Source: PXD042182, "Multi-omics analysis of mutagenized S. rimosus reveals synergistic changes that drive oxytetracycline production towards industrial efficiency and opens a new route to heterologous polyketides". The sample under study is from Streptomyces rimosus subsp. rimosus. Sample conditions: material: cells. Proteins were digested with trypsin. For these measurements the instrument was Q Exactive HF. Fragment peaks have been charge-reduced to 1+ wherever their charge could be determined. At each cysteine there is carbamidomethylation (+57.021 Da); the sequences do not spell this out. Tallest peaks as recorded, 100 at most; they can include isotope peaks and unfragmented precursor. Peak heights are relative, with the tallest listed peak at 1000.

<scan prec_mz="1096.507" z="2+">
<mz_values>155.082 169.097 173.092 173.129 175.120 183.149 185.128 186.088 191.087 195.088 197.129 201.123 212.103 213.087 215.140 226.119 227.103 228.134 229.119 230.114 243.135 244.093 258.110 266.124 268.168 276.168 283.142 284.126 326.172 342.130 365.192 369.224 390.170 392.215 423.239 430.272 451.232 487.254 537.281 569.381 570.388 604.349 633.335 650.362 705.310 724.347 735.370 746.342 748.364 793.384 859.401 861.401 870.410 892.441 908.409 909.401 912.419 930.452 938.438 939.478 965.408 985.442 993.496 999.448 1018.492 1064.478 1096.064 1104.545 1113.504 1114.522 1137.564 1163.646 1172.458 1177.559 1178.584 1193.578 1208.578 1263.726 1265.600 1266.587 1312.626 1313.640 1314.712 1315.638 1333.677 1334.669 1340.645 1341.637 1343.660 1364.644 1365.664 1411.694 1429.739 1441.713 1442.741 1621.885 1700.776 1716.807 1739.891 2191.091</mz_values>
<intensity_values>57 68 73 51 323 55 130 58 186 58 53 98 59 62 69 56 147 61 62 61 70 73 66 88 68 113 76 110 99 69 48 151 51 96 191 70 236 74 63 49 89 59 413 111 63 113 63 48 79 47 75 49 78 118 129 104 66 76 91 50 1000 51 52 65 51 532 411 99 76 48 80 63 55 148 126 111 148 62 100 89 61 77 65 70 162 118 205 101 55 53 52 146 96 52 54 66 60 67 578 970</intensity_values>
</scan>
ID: TYDPEVFFAETPADVEYAK
Confidence: strong, 90%
Modifications: none; Theoretical neutral mass: 2190.9997 Da; Intensity explained: 9%; Protein match: Transcriptional regulator WhiB (whiB3, A0ABY3Z0V4); Residues: 46-64; Organism: Streptomyces rimosus; Observed mass: 2190.999 Da; Residues the ladder does not order: T1-V6, A9-E10, P12-A13, D14-K19
Labelled peaks: 201.12 y2-NH3, 705.31 b6, 724.35 y6, 892.44 y8, 993.50 y9, 999.45 b8, 1104.55 y10-H2O, 1193.58 y11, 1340.65 y12, 1341.64 y12 M+1